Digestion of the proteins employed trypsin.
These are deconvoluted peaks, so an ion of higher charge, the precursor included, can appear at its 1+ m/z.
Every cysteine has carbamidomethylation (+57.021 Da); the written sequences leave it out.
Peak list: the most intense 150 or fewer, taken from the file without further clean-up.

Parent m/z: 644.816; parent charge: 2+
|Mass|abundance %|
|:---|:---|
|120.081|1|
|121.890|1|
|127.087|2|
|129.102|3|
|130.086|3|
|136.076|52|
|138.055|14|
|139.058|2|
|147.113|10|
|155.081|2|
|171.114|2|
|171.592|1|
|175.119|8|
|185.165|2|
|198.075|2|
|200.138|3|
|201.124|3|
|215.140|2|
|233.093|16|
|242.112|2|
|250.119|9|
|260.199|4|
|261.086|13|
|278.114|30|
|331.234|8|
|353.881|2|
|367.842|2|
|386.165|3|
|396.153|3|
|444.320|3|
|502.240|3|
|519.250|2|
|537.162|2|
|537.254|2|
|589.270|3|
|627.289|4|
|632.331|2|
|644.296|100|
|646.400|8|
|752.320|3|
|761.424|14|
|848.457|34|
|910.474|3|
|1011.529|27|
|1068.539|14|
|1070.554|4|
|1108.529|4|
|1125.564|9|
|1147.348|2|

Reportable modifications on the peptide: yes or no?
Modifications to report: none.

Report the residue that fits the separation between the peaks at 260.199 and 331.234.
Delta = 71.035; match: alanine (A) (residue mass 71.037).

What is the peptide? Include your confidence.
YNYSDAMLAIK
Conf.: confident, 99%

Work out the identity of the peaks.
y1-H2O+ = 129.102 | y1-NH3+ = 130.086 | immonium Y = 136.076 | y1+ = 147.113 | a2+ = 250.119 | y2+ = 260.199 | b2-NH3+ = 261.086 | b2+ = 278.114 | y3+ = 331.234 | y4+ = 444.320 | y7+ = 761.424 | y8+ = 848.457 | y9+ = 1011.529 | y10-NH3+ = 1108.529 | y10+ = 1125.564

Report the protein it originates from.
Uncharacterized protein LOC113491835 (LOC113491835, A0A7E5V940, Trichoplusia ni), residues 135 to 145.

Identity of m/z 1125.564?
You are looking at y10+ at m/z 1125.564, which corresponds to the last 10 residues (NYSDAMLAIK), charge 1+.